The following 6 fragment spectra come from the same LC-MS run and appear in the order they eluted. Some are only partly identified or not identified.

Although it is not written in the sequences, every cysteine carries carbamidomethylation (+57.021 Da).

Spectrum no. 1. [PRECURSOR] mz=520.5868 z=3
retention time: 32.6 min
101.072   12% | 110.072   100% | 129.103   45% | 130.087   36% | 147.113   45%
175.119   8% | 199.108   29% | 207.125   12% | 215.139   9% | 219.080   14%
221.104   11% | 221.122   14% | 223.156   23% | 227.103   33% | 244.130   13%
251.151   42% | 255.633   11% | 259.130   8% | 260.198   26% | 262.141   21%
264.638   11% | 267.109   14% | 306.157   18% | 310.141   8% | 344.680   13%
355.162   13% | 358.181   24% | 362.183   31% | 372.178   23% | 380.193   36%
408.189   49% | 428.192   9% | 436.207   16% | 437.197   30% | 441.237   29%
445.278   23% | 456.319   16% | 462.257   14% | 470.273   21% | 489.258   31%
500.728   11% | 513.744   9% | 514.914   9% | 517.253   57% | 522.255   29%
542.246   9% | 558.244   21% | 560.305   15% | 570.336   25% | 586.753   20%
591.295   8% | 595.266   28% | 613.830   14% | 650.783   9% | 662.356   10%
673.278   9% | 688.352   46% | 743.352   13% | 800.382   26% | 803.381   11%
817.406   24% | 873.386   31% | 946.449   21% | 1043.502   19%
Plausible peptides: {"HLEHPEQQ[+0.9840]DGQLK": "90%", "HLEHPEQ[+0.9840]QDGQLK": "10%"}
Same sequence; the site is what is uncertain.
Bonds covered: 11 of 12 | Taxon: Homo sapiens
Annotation (top candidate):
* 101.072 = imm. Q
* 110.072 = imm. H
* 129.103 = y1-18
* 130.087 = y1-17
* 147.113 = y1
* 199.108 = int(PE-28)
* 223.156 = a2
* 227.103 = int(PE)
* 251.151 = b2
* 259.130 = b4^2+
* 260.198 = y2
* 267.109 = int(EH)
* 355.162 = int(PEQ)
* 362.183 = b3-18
* 372.178 = b6^2+
* 380.193 = b3
* 436.207 = b7^2+
* 445.278 = y4
* 489.258 = a4
* 500.728 = b8^2+
* 513.744 = y9-17^2+
* 514.914 = prec-17^3+
* 517.253 = b4
* 522.255 = y9^2+
* 558.244 = b9^2+
* 560.305 = y5
* 586.753 = b10^2+
* 650.783 = b11^2+
* 743.352 = b6
* 800.382 = y7-17
* 817.406 = y7
* 946.449 = y8
* 1043.502 = y9

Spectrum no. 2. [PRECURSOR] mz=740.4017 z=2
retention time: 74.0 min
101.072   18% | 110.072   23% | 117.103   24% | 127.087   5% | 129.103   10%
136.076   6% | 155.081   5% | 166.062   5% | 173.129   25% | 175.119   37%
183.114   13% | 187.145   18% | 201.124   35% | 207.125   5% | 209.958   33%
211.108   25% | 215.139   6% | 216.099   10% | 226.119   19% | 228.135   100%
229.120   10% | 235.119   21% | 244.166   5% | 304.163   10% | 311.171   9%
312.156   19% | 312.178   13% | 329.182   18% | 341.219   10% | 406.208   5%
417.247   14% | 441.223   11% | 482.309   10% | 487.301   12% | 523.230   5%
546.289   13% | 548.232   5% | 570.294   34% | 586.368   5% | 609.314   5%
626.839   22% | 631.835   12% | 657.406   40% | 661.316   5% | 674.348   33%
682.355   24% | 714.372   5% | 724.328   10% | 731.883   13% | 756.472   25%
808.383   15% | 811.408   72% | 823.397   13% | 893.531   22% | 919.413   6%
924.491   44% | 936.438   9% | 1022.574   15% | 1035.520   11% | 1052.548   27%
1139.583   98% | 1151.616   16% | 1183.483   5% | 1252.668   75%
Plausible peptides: {"VQISQLHQEIQ[+0.9840]R": "99%"}
Bonds covered: 10 of 11 | Taxon: Homo sapiens
Annotation:
* 101.072 = imm. Q
* 110.072 = imm. H
* 173.129 = int(IS-28)
* 175.119 = y1
* 183.114 = int(IS-18)
* 201.124 = int(IS)
* 211.108 = b2-17
* 216.099 = int(SQ)
* 228.135 = b2
* 304.163 = y2
* 311.171 = int(QIS-18)
* 329.182 = int(QIS)
* 341.219 = b3
* 406.208 = y6^2+
* 417.247 = y3
* 546.289 = y4
* 570.294 = y9^2+
* 626.839 = y10^2+
* 674.348 = y5
* 682.355 = y11-17^2+
* 731.883 = prec-17^2+
* 811.408 = y6
* 924.491 = y7
* 1035.520 = y8-17
* 1052.548 = y8
* 1139.583 = y9
* 1252.668 = y10

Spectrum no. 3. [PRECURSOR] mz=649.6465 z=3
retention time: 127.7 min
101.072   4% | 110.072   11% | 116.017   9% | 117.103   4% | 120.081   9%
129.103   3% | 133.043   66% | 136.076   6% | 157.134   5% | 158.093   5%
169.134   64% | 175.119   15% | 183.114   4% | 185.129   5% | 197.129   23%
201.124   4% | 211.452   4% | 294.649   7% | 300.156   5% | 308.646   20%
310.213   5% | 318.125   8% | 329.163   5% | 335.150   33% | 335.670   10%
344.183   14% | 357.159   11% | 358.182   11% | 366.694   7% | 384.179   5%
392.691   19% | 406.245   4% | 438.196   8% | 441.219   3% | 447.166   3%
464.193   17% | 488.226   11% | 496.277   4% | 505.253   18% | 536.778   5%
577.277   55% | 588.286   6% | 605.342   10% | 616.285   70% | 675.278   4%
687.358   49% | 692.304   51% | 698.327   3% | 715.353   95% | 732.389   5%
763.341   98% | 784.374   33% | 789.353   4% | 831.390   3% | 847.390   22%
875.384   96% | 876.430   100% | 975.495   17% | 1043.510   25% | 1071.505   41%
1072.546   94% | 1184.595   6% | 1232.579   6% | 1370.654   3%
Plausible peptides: {"[-17.0265]-QRGYQVCPVLADIECR": "99%"}
Bonds covered: 12 of 15 | Taxon: Homo sapiens
Annotation:
* 101.072 = imm. Q
* 133.043 = imm. C(cam)
* 136.076 = imm. Y
* 157.134 = int(LA-28)
* 158.093 = y1-17
* 169.134 = int(PV-28)
* 175.119 = y1
* 185.129 = int(LA)
* 197.129 = int(PV)
* 300.156 = int(LAD)
* 308.646 = b5^2+
* 310.213 = int(PVL)
* 318.125 = y2-17
* 335.150 = y2
* 357.159 = int(VCP)
* 358.182 = b6^2+
* 438.196 = b7^2+
* 447.166 = y3-17
* 464.193 = y3
* 488.226 = b4
* 496.277 = int(PVLAD)
* 505.253 = int(RGYQ)
* 536.778 = y9^2+
* 577.277 = y4
* 588.286 = a5
* 616.285 = b5
* 675.278 = y5-17
* 687.358 = a6
* 692.304 = y5
* 698.327 = b6-17
* 715.353 = b6
* 763.341 = y6
* 831.390 = y14-18^2+
* 847.390 = a7
* 875.384 = b7
* 876.430 = y7
* 975.495 = y8
* 1043.510 = a9
* 1071.505 = b9
* 1072.546 = y9
* 1184.595 = b10
* 1232.579 = y10
* 1370.654 = b12

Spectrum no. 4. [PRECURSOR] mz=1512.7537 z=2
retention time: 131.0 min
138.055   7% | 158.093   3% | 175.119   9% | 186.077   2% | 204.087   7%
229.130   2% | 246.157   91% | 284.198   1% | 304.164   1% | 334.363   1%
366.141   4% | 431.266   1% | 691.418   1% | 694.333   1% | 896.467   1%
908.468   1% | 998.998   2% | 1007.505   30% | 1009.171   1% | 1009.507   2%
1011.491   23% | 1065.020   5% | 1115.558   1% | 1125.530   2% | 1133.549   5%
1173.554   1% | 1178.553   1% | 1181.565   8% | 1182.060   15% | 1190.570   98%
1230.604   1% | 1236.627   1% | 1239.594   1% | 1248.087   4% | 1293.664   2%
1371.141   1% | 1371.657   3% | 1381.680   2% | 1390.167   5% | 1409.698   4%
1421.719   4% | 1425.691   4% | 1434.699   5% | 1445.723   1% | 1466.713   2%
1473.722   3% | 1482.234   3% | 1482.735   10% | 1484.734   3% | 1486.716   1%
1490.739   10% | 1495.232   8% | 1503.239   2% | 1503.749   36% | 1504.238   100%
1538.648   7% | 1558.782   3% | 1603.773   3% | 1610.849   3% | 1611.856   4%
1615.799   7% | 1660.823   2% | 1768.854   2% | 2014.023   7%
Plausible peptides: {"ALVFVDNHDNQRGHGAGGASILTFWDAR": "99%"}
Bonds covered: 18 of 27
Annotation:
* 158.093 = y1-17
* 175.119 = y1
* 229.130 = y2-17
* 246.157 = y2
* 284.198 = b3
* 431.266 = b4
* 694.333 = y5
* 896.467 = b8
* 908.468 = y7
* 998.998 = y19-17^2+
* 1007.505 = y19^2+
* 1011.491 = b9
* 1065.020 = y20^2+
* 1115.558 = b22^2+
* 1125.530 = b10
* 1133.549 = y21^2+
* 1181.565 = y22-18^2+
* 1182.060 = y22-17^2+
* 1190.570 = y22^2+
* 1230.604 = b24-18^2+
* 1236.627 = y11
* 1248.087 = y23^2+
* 1293.664 = y12
* 1371.141 = y25^2+
* 1390.167 = b26^2+
* 1409.698 = b12
* 1421.719 = y14
* 1425.691 = b27^2+
* 1466.713 = b13
* 1503.749 = prec-18^2+
* 1504.238 = prec-17^2+
* 1558.782 = y15
* 1603.773 = b14
* 1615.799 = y16
* 2014.023 = y19

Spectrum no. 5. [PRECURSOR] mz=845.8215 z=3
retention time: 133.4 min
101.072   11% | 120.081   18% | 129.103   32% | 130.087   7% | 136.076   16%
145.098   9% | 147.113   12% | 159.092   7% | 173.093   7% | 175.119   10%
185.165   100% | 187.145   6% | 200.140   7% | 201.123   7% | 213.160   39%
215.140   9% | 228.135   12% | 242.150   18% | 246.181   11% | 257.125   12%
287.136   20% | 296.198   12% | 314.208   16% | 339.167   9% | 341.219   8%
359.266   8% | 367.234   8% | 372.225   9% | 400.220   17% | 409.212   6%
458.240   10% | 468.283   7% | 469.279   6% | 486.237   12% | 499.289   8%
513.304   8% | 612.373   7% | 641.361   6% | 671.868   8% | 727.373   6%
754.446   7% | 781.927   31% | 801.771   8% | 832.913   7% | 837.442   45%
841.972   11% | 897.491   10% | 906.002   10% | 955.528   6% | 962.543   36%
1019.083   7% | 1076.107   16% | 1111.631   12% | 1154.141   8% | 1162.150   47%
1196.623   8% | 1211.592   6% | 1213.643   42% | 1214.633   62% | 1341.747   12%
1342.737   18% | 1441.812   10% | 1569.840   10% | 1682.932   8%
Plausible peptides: {"VITANILQLQVKPSAN[+0.9840]DQELLVK": "55%", "VITANILQLQVKPSANDQ[+0.9840]ELLVK": "40%"}
Same sequence; the site is what is uncertain.
Taxon: Homo sapiens
Annotation (top candidate):
* 101.072 = imm. Q
* 129.103 = y1-18
* 130.087 = y1-17
* 145.098 = int(TA-28)
* 147.113 = y1
* 173.093 = int(TA)
* 185.165 = a2
* 187.145 = int(IT-28)
* 200.140 = int(NI-28)
* 213.160 = b2
* 215.140 = int(IT)
* 228.135 = int(NI)
* 242.150 = int(LQ)
* 246.181 = y2
* 287.136 = int(TAN)
* 296.198 = b3-18
* 314.208 = b3
* 341.219 = int(NIL)
* 359.266 = y3
* 367.234 = b4-18
* 400.220 = int(ITAN)
* 469.279 = int(NILQ)
* 499.289 = b5
* 612.373 = b6
* 671.868 = y12^2+
* 841.972 = y15^2+
* 897.491 = y16-17^2+
* 906.002 = y16^2+
* 962.543 = y17^2+
* 1019.083 = y18^2+
* 1076.107 = y19^2+
* 1111.631 = y20^2+
* 1162.150 = y21^2+
* 1196.623 = y11-18
* 1214.633 = y11
* 1569.840 = y14
* 1682.932 = y15

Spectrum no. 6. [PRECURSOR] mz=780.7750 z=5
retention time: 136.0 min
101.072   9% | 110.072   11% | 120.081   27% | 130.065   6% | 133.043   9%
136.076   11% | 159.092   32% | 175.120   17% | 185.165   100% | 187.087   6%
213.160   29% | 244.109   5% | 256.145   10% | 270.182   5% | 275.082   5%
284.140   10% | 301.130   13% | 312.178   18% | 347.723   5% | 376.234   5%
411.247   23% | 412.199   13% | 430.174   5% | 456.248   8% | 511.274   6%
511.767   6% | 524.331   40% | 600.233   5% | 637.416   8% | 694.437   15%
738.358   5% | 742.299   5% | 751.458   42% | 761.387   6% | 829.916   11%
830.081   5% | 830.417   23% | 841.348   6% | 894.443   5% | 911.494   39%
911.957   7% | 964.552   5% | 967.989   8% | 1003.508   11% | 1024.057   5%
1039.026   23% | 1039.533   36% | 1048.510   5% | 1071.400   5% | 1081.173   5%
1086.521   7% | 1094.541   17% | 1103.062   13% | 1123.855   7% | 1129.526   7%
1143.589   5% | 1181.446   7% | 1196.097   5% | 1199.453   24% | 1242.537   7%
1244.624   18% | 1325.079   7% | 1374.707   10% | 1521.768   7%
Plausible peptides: {"IVGGWECEQHSQPWQAALYHFSTFQCGGILVHR at M+1": "90%"}
Bonds covered: 21 of 32 | Taxon: Homo sapiens
Annotation:
* 101.072 = imm. Q
* 110.072 = imm. H
* 120.081 = imm. F
* 133.043 = imm. C(cam)
* 136.076 = imm. Y
* 159.092 = imm. W
* 175.120 = y1
* 185.165 = a2
* 213.160 = b2
* 244.109 = int(GW)
* 256.145 = int(PW-28)
* 270.182 = b3
* 275.082 = int(CGG)
* 284.140 = int(PW)
* 301.130 = int(YH)
* 312.178 = y2
* 347.723 = y6^2+
* 376.234 = y7^2+
* 411.247 = y3
* 412.199 = int(QPW)
* 430.174 = int(GGWE)
* 456.248 = y8^2+
* 511.767 = y9-17^2+
* 524.331 = y4
* 637.416 = y5
* 694.437 = y6
* 751.458 = y7
* 761.387 = y13^2+
* 829.916 = y14^2+
* 830.081 = y21^3+
* 830.417 = y21^3+ M+1
* 911.494 = y8
* 967.989 = y16^2+
* 1003.508 = y17^2+
* 1039.026 = y18^2+
* 1039.533 = y18^2+ M+1
* 1086.521 = y27^3+
* 1094.541 = y19-17^2+
* 1103.062 = y19^2+
* 1129.526 = y28^3+
* 1196.097 = y20^2+
* 1244.624 = y21^2+
* 1374.707 = y12
* 1521.768 = y13

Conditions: Derived from Homo sapiens. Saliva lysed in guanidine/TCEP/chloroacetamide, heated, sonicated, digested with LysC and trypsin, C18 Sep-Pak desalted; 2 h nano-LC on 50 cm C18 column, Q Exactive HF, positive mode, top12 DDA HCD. Recorded for this sample: material: stimulated saliva; extract: LysC and trypsin digest; method: nano-LC C18 reversed phase, Q Exactive HF, top12 DDA HCD. The protease used was trypsin. Fragmentation by HCD.